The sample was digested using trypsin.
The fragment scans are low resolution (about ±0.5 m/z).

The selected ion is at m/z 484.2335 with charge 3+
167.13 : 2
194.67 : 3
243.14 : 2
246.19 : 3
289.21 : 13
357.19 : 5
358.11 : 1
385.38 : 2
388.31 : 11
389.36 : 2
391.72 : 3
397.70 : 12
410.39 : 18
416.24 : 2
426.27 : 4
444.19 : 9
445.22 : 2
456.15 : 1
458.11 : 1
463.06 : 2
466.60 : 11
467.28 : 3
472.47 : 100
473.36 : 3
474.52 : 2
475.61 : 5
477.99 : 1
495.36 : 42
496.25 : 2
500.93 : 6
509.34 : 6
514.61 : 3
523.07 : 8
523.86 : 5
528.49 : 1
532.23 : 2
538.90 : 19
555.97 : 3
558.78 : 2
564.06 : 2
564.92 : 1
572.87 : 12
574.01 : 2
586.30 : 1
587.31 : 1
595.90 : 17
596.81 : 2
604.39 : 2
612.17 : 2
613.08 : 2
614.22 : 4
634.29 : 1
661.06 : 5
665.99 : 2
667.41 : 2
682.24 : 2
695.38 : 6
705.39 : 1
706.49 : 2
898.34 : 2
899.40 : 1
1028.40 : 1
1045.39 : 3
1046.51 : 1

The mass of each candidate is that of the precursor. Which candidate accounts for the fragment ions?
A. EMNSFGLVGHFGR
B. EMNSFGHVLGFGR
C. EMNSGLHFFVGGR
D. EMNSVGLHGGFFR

Candidate C. b and y ions with a match: 6 for A, 5 for B, 12 for C and 6 for D.

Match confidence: confident
Marked peaks: 194.67 -> y4++ | 289.21 -> y3 | 357.19 -> b3-H2O | 358.11 -> b3-H2O isotope | 388.31 -> y4 | 389.36 -> y4 isotope | 397.70 -> y11+++ | 410.39 -> y7++ | 444.19 -> b4-H2O | 445.22 -> b4-H2O isotope | 466.60 -> y8++ | 495.36 -> y9++ | 538.90 -> y10++ | 572.87 -> b10-H2O++ | 595.90 -> y11++ | 614.22 -> b6-H2O | 898.34 -> b8-H2O | 899.40 -> b8-H2O isotope | 1045.39 -> b9-H2O | 1046.51 -> b9-H2O isotope